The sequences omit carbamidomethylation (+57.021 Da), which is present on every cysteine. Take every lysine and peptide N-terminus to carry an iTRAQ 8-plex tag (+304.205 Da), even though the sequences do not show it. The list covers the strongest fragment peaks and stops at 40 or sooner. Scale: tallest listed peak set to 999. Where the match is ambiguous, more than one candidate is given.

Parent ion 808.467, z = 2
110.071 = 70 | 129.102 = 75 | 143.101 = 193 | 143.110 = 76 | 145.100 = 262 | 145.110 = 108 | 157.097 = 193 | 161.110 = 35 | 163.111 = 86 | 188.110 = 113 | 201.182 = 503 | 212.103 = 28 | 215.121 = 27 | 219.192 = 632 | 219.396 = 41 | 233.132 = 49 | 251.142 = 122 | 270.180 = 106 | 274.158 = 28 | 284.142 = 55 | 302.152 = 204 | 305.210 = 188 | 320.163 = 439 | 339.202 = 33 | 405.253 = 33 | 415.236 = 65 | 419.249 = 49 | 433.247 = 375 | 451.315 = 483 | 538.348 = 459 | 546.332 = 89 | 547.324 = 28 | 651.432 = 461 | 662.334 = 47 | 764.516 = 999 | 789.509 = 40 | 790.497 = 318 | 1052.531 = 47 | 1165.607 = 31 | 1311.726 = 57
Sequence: NQDFTAAIK
Probability: 0.90
Modified residues: only the fixed ones; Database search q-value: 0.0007; Protein: Peptidyl-prolyl cis-trans isomerase D (C7M84_005748, A0A3R7PLG0); Protein positions: 233-241; Organism: Penaeus vannamei
Peak labels:
451.315: y1+
419.249: b1+
547.324: b2+
662.334: b3+
1052.531: b7+
1165.607: b8+
789.509: y5-H2O+
790.497: y5-NH3+
305.210: intact tag

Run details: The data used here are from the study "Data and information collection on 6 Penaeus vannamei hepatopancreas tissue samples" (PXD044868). Taxon: Penaeus vannamei. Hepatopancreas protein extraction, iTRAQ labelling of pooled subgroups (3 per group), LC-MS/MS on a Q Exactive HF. Recorded for this sample: material: hepatopancreas; treatment: white spot syndrome virus infection; time: 12 h post infection. The sample was digested using trypsin. The data come from Q Exactive HF.